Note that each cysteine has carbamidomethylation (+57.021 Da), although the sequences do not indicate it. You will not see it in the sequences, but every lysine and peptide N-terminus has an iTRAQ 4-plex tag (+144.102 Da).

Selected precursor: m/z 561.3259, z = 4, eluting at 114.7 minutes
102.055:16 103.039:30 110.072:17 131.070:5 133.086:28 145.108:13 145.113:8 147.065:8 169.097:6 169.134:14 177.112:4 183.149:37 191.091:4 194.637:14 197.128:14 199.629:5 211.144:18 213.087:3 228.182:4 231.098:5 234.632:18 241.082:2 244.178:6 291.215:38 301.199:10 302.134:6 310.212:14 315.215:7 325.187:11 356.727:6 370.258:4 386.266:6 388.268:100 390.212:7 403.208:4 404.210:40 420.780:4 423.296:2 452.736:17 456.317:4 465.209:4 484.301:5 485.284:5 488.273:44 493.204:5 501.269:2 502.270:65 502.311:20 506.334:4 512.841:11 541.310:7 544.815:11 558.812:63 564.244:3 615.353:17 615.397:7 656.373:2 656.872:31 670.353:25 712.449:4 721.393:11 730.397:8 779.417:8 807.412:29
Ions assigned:
immonium E: 102.06
immonium H: 110.07
whole tag: 145.11
int. AP: 169.10
int. PV-28: 169.13
int. PL-28: 183.15
y2^2: 194.64
int. PV: 197.13
int. PL: 211.14
int. TE-18: 213.09
int. TE: 231.10
b1: 244.18
y1: 291.22
int. TEA: 302.13
int. PVL: 310.21
b2: 315.22
int. PLN: 325.19
y5^2: 356.73
y2-18: 370.26
y2: 388.27
b6^2: 404.21
int. PVLL: 423.30
b7^2: 452.74
y3-18: 484.30
y3-17: 485.28
int. PEEH: 493.20
b8^2: 502.27
y3: 502.31
b4: 541.31
b9^2: 558.81
b10^2: 615.35
y4: 615.40
b11-18^2: 656.87
b5: 670.35
y5: 712.45
b12-18^2: 721.39
b12^2: 730.40
a6: 779.42
b6: 807.41
Possible peptides:
* VAPEEHPVLLTEAPLNPK (prob. 99%)
Modifications: only the fixed ones
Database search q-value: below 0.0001
Residues the ladder does not order: P3-E4, T11-E12

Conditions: The sample was obtained from Mus musculus. Sample conditions: material: primary astrocytes; extract: singly phosphorylated peptides; fraction: 2. Proteins were cut into peptides with trypsin. Tandem mass spectra were obtained on Q Exactive.